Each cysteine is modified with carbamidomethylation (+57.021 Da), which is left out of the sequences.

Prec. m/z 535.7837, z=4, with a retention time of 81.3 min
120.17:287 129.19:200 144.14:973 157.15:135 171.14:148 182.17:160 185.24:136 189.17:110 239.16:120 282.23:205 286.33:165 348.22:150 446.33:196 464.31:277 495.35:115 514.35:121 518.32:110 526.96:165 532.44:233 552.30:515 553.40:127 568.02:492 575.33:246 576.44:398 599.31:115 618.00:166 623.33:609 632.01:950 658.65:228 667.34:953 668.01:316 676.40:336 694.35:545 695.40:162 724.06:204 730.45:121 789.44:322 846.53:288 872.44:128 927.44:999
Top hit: KAAIDDAIHQAQALAAGFNSK
Match confidence: strong
Modified residues: none
Chemical formula: C93H150N28O30
Error: -0.7 ppm
Share of listed intensity explained: 47%
Observed mass: 2139.106 Da
Fragment ions:
120.17 287 immonium F
129.19 200 y1-H2O+
144.14 973 unknown
157.15 135 unknown
171.14 148 unknown
182.17 160 b2-H2O+
185.24 136 unknown
189.17 110 unknown
239.16 120 unknown
282.23 205 unknown
286.33 165 unknown
348.22 150 y3+
446.33 196 unknown
464.31 277 unknown
495.35 115 y4+
514.35 121 unknown
518.32 110 unknown
526.96 165 unknown
532.44 233 b10++
552.30 515 y5+
553.40 127 y5+ isotope
568.02 492 b11++
575.33 246 unknown
576.44 398 unknown
599.31 115 unknown
618.00 166 unknown
623.33 609 y6+
632.01 950 b12++
658.65 228 unknown
667.34 953 b13++
668.01 316 unknown
676.40 336 unknown
694.35 545 y7+
695.40 162 y7+ isotope
724.06 204 b14++
730.45 121 unknown
789.44 322 unknown
846.53 288 unknown
872.44 128 unknown
927.44 999 unknown

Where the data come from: Conditions of this sample: organism: Salmonella enterica serovar Typhimurium; material: cells; medium: M9CA medium with glucose. The peptides result from digestion with trypsin. The peptides were measured on Orbitrap Fusion Lumos. Low-resolution MS/MS; allow 0.5 m/z on fragment masses.